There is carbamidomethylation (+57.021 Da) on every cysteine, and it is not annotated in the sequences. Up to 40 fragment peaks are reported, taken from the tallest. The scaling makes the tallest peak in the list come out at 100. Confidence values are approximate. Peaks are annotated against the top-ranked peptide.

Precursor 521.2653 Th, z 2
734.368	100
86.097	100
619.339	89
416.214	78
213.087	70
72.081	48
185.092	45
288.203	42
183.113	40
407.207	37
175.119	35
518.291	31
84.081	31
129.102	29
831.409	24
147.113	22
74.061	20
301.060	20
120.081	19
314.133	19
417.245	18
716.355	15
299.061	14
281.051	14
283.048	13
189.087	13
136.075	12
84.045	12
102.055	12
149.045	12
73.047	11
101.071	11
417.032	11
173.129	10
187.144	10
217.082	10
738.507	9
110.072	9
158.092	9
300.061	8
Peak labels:
175.119,y1
288.203,y2
417.245,y3
518.291,y4
619.339,y5
734.368,y6
416.214,y7++
158.092,y1-NH3
716.355,y6-H2O
407.207,y7-H2O++
84.045,a1
183.113,a2
185.092,int(PD-CO)
189.087,int(DT-CO)
213.087,int(PD)
217.082,int(DT)
314.133,int(PDT)
72.081,imm V
74.061,imm T
86.097,imm L/I
101.071,imm Q
102.055,imm E
Plausible peptides:
1. (pyro)-QVPDTTEIR: firm
Modified residues: cyclisation to pyroglutamate on the N-terminus
Chemical formula: C44H72N12O17
Precursor error: +2.1 ppm
Intensity explained: 75%
From protein: Electron transfer flavoprotein small subunit (etfB, E6MI06)
Position in protein: 9-17
Species: Pseudoramibacter alactolyticus
Precursor neutral mass: 1040.516 Da
Residues the ladder does not order: Q1-V2

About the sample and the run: Organisms in this study: Anaerostipes caccae and Pseudoramibacter alactolyticus. Recorded for this sample: material: cells; time: mid-exponential phase. Protease for the digest: trypsin. Instrument: Q Exactive, HCD.